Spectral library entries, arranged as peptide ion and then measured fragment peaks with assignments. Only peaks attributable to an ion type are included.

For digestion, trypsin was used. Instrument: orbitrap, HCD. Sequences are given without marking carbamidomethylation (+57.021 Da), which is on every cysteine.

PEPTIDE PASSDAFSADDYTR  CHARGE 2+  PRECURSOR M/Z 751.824
136.075 496 Imm-Y
141.102 953 a2
169.096 999 b2
175.119 475 y1
256.130 250 b3
439.228 262 y3
827.344 276 y7
974.420 273 y8
1045.446 737 y9
1247.513 516 y11
1334.537 794 y12
Match confidence: 99%